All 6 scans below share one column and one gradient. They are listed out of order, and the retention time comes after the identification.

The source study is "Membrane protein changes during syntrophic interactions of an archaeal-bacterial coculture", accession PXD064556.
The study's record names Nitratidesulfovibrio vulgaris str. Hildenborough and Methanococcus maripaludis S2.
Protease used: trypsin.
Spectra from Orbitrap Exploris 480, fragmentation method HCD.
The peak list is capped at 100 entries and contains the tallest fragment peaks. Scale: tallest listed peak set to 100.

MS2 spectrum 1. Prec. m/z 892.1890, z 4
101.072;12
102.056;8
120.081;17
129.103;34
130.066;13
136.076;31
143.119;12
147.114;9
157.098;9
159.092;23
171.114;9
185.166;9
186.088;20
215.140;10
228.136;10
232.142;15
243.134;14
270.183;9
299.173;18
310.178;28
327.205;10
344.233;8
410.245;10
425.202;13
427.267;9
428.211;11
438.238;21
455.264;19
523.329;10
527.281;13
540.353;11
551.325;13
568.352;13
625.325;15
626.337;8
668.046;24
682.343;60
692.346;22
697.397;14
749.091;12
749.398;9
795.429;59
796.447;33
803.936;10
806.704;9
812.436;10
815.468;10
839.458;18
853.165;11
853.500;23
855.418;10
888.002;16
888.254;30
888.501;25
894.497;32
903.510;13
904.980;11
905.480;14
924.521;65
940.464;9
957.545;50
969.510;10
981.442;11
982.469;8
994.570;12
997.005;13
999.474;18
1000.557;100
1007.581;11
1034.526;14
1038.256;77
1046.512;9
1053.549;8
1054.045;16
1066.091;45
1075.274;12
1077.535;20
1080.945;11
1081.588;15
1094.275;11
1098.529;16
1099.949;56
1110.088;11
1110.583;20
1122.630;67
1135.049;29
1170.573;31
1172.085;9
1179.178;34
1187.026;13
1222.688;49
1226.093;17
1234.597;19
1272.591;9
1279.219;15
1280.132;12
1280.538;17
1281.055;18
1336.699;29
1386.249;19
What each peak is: 682.343 [y6]; 795.429 [y7]; 129.103 [y1-H2O]; 894.497 [y8]; 1170.573 [y20++]; 136.076 [Y immonium]; 1135.049 [y19++]; 310.178 [y2]; 159.092 [W immonium]; 692.346 [b6]; 1077.535 [y18++]; 1234.597 [y21++]; 299.173 [internal-VQA]; 999.474 [b9]; 120.081 [F immonium]; 1226.093 [y21-NH3++]; 1098.529 [b10]; 625.325 [y5]; 905.480 [y15++ iso1]; 425.202 [y3]; 1187.026 [b21++]; 101.072 [Q immonium]; 904.980 [y15++]; 428.211 [b7++]; 1007.581 [y9]; 981.442 [b9-H2O]; 855.418 [b7]; 969.510 [y16++]; 147.114 [y1]; 102.056 [E immonium]
Peptide matches: {"FKMDGIYGSVQADSEEWERSGWLVIGSLDYK": "confident, 99%"}
Probable second peptide in the scan: VGIGQLEVVDLSILEPVKAGLYEEITRVKGEGR, charge 4, m/z 892.51; its peaks: 157.098 [b2]; 232.142 [y2]; 270.183 [b3]; 327.205 [b4]; 455.264 [b5]; 568.352 [b6]; 697.397 [b7]
Elution time: 49.4 minutes

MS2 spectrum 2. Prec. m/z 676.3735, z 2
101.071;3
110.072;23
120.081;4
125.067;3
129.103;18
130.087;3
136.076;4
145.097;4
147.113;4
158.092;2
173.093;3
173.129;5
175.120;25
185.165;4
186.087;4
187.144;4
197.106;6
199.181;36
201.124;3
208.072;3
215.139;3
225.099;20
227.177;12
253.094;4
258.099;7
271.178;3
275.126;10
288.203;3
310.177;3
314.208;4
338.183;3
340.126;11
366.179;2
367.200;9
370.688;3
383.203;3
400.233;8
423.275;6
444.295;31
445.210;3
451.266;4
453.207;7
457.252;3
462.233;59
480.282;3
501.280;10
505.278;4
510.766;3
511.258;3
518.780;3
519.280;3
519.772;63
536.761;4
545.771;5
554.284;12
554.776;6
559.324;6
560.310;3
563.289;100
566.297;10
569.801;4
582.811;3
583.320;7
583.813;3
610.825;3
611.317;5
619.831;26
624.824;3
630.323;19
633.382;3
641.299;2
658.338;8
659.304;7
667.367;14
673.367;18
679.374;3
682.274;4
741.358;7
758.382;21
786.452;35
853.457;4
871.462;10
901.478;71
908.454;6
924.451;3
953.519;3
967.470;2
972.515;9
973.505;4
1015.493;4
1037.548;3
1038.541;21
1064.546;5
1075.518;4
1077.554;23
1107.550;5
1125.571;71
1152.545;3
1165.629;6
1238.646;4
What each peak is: 563.289 [y10++]; 901.478 [y8]; 1125.571 [y10]; 519.772 [y9++]; 199.181 [a2]; 786.452 [y7]; 444.295 [y4]; 619.831 [y11++]; 175.120 [y1]; 110.072 [H immonium]; 1038.541 [y9]; 225.099 [internal-SH]; 673.367 [y6]; 667.367 [parent-H2O++]; 227.177 [b2]; 554.284 [y10-H2O++]; 340.126 [internal-SHD]; 566.297 [b5]; 908.454 [b8]; 423.275 [a4]; 197.106 [internal-SH-CO]; 554.776 [y10-NH3++]; 559.324 [y5]; 1064.546 [b10]; 173.129 [internal-IS-CO]; 611.317 [y11-NH3++]; 1107.550 [y10-H2O]; 1238.646 [y11]; 253.094 [internal-HD]; 314.208 [b3]; 451.266 [b4]; 201.124 [internal-IS]; 511.258 [y9-NH3++]; 510.766 [y9-H2O++]; 679.374 [b6]; 288.203 [y2]; 610.825 [y11-H2O++]; 338.183 [internal-ISH]; 271.178 [y2-NH3]; 366.179 [internal-HDL]; 158.092 [y1-NH3]
Peptide matches: {"IISHDLNDGVLR": "confident, 99%"}
Elution time: 19.2 minutes

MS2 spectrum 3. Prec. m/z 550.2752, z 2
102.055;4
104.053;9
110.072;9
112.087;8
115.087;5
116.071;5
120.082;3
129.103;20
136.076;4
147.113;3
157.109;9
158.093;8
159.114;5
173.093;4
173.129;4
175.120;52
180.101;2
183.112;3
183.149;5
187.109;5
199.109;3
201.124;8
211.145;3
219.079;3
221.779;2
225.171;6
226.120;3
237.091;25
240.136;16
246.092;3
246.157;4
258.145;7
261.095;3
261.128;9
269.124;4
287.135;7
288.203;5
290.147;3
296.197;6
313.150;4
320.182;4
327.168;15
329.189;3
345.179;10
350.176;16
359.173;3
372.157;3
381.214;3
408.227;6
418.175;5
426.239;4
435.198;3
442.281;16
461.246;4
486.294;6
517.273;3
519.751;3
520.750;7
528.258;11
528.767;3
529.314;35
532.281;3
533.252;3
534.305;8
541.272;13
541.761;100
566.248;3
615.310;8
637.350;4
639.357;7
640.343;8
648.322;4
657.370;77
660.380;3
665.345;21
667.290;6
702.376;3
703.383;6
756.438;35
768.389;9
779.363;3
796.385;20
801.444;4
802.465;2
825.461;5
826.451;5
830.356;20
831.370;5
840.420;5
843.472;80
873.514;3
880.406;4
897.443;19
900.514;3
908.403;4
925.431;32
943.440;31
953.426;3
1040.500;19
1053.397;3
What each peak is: 541.761 [parent-NH3++]; 175.120 [y1]; 925.431 [b7]; 943.440 [y7]; 665.345 [b5]; 796.385 [b6]; 830.356 [y6]; 541.272 [parent-H2O++]; 104.053 [M immonium]; 768.389 [a6]; 157.109 [y1-H2O]; 112.087 [R-NH3 immonium]; 158.093 [y1-NH3]; 534.305 [b4]; 287.135 [y2-NH3]; 667.290 [y5]; 418.175 [y3-NH3]; 136.076 [Y immonium]; 648.322 [b5-NH3]; 908.403 [b7-NH3]; 637.350 [a5]; 102.055 [E immonium]; 566.248 [y4]; 779.363 [b6-NH3]; 517.273 [b4-NH3]; 435.198 [y3]
Peptide matches: {"RLYTMMER": "confident, 99%"}
Probable second peptide in the scan: GSISVQSPVAR, charge 2, m/z 550.81; its peaks: 246.157 [y2]; 258.145 [b3]; 345.179 [b4]; 442.281 [y4]; 529.314 [y5]; 657.370 [y6]; 756.438 [y7]; 843.472 [y8]
Elution time: 16.3 minutes

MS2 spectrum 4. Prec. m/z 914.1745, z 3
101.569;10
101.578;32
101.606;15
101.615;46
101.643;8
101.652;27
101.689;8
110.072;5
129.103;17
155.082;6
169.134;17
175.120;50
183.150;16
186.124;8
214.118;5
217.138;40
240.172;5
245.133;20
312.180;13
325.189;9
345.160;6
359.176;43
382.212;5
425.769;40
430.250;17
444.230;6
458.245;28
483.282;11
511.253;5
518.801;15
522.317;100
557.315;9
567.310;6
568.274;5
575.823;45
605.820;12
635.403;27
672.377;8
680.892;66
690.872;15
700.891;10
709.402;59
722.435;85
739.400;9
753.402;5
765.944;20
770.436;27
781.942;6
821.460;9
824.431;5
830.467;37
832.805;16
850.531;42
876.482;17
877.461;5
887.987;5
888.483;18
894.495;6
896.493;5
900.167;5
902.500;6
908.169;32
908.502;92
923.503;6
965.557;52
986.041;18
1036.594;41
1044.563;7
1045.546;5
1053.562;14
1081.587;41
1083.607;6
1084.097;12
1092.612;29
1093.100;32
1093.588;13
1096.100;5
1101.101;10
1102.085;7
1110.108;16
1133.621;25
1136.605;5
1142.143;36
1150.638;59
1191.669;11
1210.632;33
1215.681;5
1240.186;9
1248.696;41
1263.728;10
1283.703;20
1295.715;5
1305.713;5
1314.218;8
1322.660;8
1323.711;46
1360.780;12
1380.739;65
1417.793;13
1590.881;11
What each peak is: 522.317 [y4]; 908.502 [parent-NH3+++]; 722.435 [y6]; 680.892 [y12++]; 1380.739 [b13]; 709.402 [y13++]; 1150.638 [y10]; 965.557 [y8]; 175.120 [y1]; 1323.711 [b12]; 575.823 [y10++]; 359.176 [b3]; 850.531 [y7]; 1036.594 [y9]; 1081.587 [b10]; 1248.696 [y23++]; 425.769 [y7++]; 217.138 [a2]; 830.467 [y15++]; 1142.143 [y21++]; 1210.632 [b11]; 908.169 [parent-H2O+++]; 1092.612 [y20++]; 458.245 [b4]; 770.436 [b7]; 635.403 [y5]; 1133.621 [y10-NH3]; 765.944 [y14++]; 245.133 [b2]; 1283.703 [b24++]; 986.041 [y18++]; 888.483 [b17++]; 876.482 [y24+++]; 430.250 [a4]; 1110.108 [b21++]; 690.872 [b13++]; 518.801 [y9++]; 1053.562 [b20++]; 1417.793 [y13]; 312.180 [y2]; 1360.780 [y12]; 605.820 [b11++]; 1084.097 [y20-NH3++]; 1590.881 [b15]; 483.282 [y8++]; 1191.669 [y22++]; 1263.728 [y11]; 700.891 [y13-NH3++]; 1101.101 [b21-H2O++]; 1240.186 [y23-NH3++]; 325.189 [internal-PIN]; 557.315 [b5]; 821.460 [y15-H2O++]; 739.400 [b14++]; 672.377 [y12-NH3++]; 1314.218 [y24++]; 186.124 [internal-NV-CO]; 1044.563 [b20-H2O++]; 1083.607 [y20-H2O++]; 567.310 [y10-NH3++]; 444.230 [internal-MNVV]; 345.160 [internal-MNV]; 155.082 [internal-GP]; 887.987 [y16++]; 382.212 [internal-GPIN]; 511.253 [internal-PINAD]; 1295.715 [a12]; 110.072 [H immonium]; 214.118 [internal-NV]; 1305.713 [b12-H2O]
Peptide matches: {"IMNVVGRPVDELGPINADKSLPIHR": "confident, 99%"}
Elution time: 27.6 minutes

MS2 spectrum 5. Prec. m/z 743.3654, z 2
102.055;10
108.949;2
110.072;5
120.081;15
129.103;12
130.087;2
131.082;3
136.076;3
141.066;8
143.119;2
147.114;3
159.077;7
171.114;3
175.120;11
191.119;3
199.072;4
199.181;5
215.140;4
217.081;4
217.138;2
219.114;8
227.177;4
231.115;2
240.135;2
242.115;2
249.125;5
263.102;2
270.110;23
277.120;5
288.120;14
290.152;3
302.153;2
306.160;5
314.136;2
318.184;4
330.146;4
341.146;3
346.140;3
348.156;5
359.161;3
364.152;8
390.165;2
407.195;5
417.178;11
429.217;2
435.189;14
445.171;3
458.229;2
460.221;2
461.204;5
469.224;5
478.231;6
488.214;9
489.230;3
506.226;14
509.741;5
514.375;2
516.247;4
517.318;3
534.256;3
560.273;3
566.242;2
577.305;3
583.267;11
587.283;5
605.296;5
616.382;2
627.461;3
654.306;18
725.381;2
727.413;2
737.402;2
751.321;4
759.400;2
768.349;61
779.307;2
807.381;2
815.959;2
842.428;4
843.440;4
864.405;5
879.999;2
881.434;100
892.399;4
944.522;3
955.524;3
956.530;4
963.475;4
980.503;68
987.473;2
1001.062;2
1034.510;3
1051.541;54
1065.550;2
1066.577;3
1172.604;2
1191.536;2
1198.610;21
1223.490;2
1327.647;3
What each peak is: 881.434 [y7]; 980.503 [y8]; 768.349 [y6]; 1051.541 [y9]; 270.110 [b3-H2O]; 1198.610 [y10]; 654.306 [y5]; 120.081 [F immonium]; 435.189 [b4]; 506.226 [b5]; 288.120 [b3]; 175.120 [y1]; 583.267 [y4]; 417.178 [b4-H2O]; 102.055 [E immonium]; 488.214 [b5-H2O]; 141.066 [b2-H2O]; 219.114 [internal-FA]; 364.152 [internal-SEF]; 159.077 [b2]; 478.231 [a5]; 407.195 [a4]; 587.283 [b6-H2O]; 605.296 [b6]; 864.405 [y7-NH3]; 469.224 [y3]; 306.160 [y2]; 277.120 [internal-EF]; 249.125 [internal-EF-CO]; 348.156 [internal-EFA]; 751.321 [y6-NH3]; 199.072 [internal-SE-H2O]; 318.184 [internal-FAV]; 217.081 [internal-SE]; 330.146 [internal-EFA-H2O]; 963.475 [y8-NH3]; 346.140 [internal-SEF-H2O]; 131.082 [a2]; 1327.647 [y11]; 136.076 [Y immonium]; 577.305 [a6]; 1034.510 [y9-NH3]; 171.114 [internal-AV]; 191.119 [internal-FA-CO]; 143.119 [internal-AV-CO]; 566.242 [y4-NH3]
Peptide matches: {"ASEFAVLNANYMR": "confident, 99%"}
Elution time: 31.8 minutes

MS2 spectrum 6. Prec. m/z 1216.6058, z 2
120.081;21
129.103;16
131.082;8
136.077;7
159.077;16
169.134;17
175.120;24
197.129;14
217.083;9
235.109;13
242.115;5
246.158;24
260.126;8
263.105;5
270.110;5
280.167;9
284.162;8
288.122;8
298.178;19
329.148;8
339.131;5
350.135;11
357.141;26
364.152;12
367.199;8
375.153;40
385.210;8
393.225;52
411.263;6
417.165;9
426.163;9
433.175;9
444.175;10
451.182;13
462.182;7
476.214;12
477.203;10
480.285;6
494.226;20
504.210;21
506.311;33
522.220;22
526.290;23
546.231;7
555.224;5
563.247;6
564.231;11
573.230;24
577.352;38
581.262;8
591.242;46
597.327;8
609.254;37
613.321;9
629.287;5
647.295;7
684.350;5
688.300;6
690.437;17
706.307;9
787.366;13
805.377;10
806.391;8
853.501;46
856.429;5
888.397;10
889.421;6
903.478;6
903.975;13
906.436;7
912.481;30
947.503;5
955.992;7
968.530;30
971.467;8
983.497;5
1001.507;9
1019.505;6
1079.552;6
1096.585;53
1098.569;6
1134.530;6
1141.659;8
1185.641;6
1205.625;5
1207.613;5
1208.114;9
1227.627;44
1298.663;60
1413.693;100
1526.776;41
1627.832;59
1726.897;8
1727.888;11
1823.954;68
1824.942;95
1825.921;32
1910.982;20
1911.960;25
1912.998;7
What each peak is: 1413.693 [y12]; 1823.954 [y16]; 1298.663 [y11]; 1627.832 [y14]; 1096.585 [y9]; 393.225 [y3]; 853.501 [y7]; 591.242 [b6-H2O]; 1227.627 [y10]; 1526.776 [y13]; 375.153 [b4]; 577.352 [y5]; 609.254 [b6]; 506.311 [y4]; 968.530 [y8]; 912.481 [y16++]; 357.141 [b4-H2O]; 175.120 [y1]; 246.158 [y2]; 526.290 [internal-PVTLD]; 522.220 [b5]; 504.210 [b5-H2O]; 120.081 [F immonium]; 1910.982 [y17]; 494.226 [a5]; 298.178 [internal-PVT]; 690.437 [y6]; 169.134 [internal-PV-CO]; 159.077 [b2]; 197.129 [internal-PV]; 903.975 [y16-NH3++]; 787.366 [b8-H2O]; 235.109 [internal-FS]; 451.182 [internal-TDFS]; 364.152 [internal-TDF]; 1727.888 [y15 iso1]; 350.135 [internal-DFS]; 805.377 [b8]; 217.083 [internal-TD]; 280.167 [internal-PVT-H2O]; 706.307 [b7]; 1001.507 [b10-H2O]; 1726.897 [y15]; 385.210 [internal-SPVT]; 131.082 [a2]; 260.126 [b3]; 288.122 [internal-ATD]; 597.327 [internal-PVTLDA]; 284.162 [internal-SPV]; 581.262 [a6]; 136.077 [Y immonium]; 906.436 [b9]; 955.992 [y17++]; 411.263 [internal-PVTL]; 1134.530 [b11]; 1079.552 [y9-NH3]; 1019.505 [b10]; 688.300 [b7-H2O]; 903.478 [y16-H2O++]; 270.110 [internal-ATD-H2O]; 242.115 [b3-H2O]; 263.105 [internal-DF]
Peptide matches: {"SATDFSPVTLDAMQDYLALFAR": "confident, 99%"}
Elution time: 56.0 minutes